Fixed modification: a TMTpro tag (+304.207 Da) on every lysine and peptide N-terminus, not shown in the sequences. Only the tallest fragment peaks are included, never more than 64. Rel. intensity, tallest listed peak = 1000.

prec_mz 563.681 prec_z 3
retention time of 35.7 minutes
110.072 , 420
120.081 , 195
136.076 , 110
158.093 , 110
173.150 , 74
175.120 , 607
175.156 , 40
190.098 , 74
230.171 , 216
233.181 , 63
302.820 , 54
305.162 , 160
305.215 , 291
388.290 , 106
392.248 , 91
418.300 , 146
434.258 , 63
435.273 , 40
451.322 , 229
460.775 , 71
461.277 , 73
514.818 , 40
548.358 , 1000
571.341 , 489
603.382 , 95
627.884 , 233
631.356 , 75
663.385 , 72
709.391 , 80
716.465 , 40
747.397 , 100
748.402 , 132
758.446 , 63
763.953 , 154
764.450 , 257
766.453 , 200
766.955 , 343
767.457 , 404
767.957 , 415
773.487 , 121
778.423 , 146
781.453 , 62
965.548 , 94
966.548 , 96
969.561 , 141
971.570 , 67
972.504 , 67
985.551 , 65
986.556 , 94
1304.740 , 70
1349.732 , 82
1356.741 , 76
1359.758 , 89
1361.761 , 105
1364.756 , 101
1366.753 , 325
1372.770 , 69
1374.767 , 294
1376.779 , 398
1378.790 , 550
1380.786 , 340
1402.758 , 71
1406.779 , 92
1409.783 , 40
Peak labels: 175.120: y1 | 435.273: y3 | 548.358: y4 | 663.385: y5 | 392.248: b1 | 571.341: b5++ | 627.884: b6++ | 158.093: y1-NH3 | 305.162: y2-NH3 | 120.081: Imm-F | 305.215: cleaved tag
Potential peptides:
1. STTKDLLFR | 0.99
Modifications: only the fixed ones | Molecular formula: C64[13C]14H131N15[15N]4O21 | Calculated mass: 1688.0118 Da | Explained intensity: 30% | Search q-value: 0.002 | From protein: Serotransferrin (Tf, Q921I1) | Residues: 642-650 | Order not shown by the fragments: T2-K4, L7-F8

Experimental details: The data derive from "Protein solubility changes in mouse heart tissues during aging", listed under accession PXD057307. Organism(s): Mus musculus. Recorded for this sample: material: heart tissue; fraction: 31. The peptides come from proteins digested with trypsin. Fragmentation by HCD; spectra measured on Q Exactive HF.